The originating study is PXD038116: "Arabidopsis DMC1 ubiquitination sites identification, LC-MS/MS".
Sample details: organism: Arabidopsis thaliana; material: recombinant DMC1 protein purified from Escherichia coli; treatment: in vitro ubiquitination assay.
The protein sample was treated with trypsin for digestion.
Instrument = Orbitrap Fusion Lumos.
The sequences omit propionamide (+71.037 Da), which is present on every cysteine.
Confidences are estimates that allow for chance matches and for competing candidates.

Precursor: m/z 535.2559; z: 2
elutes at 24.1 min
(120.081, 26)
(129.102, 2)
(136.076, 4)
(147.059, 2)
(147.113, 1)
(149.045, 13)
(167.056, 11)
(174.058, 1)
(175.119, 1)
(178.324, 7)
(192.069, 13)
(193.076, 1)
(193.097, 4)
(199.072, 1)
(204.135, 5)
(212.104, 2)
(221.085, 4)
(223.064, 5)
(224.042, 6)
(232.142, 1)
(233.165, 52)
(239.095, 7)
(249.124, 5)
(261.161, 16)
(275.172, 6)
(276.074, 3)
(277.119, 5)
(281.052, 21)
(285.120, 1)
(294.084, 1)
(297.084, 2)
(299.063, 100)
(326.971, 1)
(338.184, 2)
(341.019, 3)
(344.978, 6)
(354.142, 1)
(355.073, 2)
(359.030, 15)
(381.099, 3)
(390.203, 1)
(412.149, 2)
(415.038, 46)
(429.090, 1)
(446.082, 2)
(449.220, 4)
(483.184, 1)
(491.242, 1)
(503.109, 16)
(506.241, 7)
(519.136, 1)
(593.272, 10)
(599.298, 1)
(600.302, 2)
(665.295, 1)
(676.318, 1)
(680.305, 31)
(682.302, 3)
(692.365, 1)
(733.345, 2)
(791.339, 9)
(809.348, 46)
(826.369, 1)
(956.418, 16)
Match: LFESSGCAGK, very strong
Elemental formula: C45H72N12O16S
Monoisotopic mass: 1068.4910 Da
Assignments:
ion	m/z
y1	147.113
y2	204.135
y3	275.172
y4	449.220
y5	506.241
y6	593.272
y7	680.305
y8	809.348
y9	956.418
b2	261.161
b3	390.203
y1-H2O	129.102
y8-H2O	791.339
a2	233.165
internal FE-CO	249.124
internal FE	277.119
imm(F)	120.081